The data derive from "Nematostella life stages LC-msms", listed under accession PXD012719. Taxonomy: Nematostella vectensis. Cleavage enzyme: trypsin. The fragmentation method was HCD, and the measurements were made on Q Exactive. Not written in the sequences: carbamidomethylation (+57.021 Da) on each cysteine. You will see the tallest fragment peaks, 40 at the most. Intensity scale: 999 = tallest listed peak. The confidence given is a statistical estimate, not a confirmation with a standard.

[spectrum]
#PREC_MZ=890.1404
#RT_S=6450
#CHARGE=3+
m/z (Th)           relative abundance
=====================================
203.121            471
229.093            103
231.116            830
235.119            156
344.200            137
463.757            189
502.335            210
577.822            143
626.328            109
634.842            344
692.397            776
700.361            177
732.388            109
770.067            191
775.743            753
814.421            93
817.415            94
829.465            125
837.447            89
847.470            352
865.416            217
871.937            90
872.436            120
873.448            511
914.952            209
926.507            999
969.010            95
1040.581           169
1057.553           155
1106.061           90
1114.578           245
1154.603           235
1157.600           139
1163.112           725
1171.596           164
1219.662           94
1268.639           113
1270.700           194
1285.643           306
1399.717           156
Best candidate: VMLPPGHGPITGLINNMPHPFSTLK, probability 99%
Calculated mass: 2667.4029 Da
Precursor error: -1.3 ppm
Explained intensity: 68%
Source protein: FAS1 domain-containing protein (NEMVEDRAFT_v1g170371, A7SGF7)
Protein positions: 104-128
Observed mass: 2667.399 Da
Stretches of unproven order: V1-M2, P5-H7, G8-G12, P20-S22, T23-K25
Assigned peaks: 203.121 a2; 229.093 NN internal; 231.116 b2; 235.119 PH internal; 344.200 b3; 463.757 y8^2; 692.397 y6; 732.388 b7; 775.743 y22^3; 829.465 y7; 926.507 y8; 969.010 y18^2; 1057.553 y9; 1106.061 y21-NH3^2; 1114.578 y21^2; 1154.603 b22^2; 1157.600 b12; 1163.112 y22^2; 1171.596 y10; 1219.662 y23^2; 1270.700 b13; 1285.643 y11